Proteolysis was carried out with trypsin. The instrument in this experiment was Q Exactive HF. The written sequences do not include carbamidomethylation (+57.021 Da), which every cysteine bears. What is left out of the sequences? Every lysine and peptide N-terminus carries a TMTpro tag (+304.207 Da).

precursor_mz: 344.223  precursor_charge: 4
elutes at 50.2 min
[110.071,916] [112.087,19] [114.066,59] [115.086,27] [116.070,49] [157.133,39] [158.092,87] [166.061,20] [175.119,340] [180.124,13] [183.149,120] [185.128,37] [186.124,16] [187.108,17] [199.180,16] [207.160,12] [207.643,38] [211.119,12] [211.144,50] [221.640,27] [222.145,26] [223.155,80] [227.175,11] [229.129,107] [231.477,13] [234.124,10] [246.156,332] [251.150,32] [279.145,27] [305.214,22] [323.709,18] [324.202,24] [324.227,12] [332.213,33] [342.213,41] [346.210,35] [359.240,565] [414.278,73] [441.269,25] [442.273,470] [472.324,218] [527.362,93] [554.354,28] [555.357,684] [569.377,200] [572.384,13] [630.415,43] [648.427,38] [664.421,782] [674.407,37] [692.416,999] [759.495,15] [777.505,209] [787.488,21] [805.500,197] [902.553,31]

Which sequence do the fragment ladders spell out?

Precursor m/z 344.223 at 4+ works out to 1372.863 Da neutral mass.

y series, read from the C-terminus, beginning at water plus a proton (19.018):
y1 175.119: +156.101 = R
y2 246.156: +71.037 = A
y3 359.240: +113.084 = L/I
y4 472.324: +113.084 = L/I
y5 569.377: +97.053 = P
The whole peptide (MH+) lies 804.49 above the last y ion, matching a gap that this step does not resolve

Beginning at a proton (1.007), read the b ions from the N-terminus:
b1 442.273: +441.266 = H with the terminal +304.21
b2 555.357: +113.084 = L/I
b3 692.416: +137.059 = H
b4 805.500: +113.084 = L/I
b5 902.553: +97.053 = P

The peptide HIHIPLLAR is the match, with a theoretical mass of 1372.863 Da. The ladders do not distinguish L from I.

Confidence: 99%
Peaks accounted for: immonium H (110.071), immonium R-17 (112.087), int. LA-28 (157.133), y1-17 (158.092), y1 (175.119), y3^2+ (180.124), int. IP-28 (183.149), int. LA (185.128), int. LL-28 (199.180), int. IP (211.144), b1^2+ (221.640), int. IH-28 (223.155), int. LL (227.175), y2-17 (229.129), b3^3+ (231.477), y2 (246.156), int. IH (251.150), intact tag (305.214), int. IPL (324.227), y3-17 (342.213), y3 (359.240), a1 (414.278), b1 (442.273), y4 (472.324), a2 (527.362), b2 (555.357), y5 (569.377), a3 (664.421), b3-18 (674.407), b3 (692.416), a4 (777.505), b4-18 (787.488), b4 (805.500), b5 (902.553)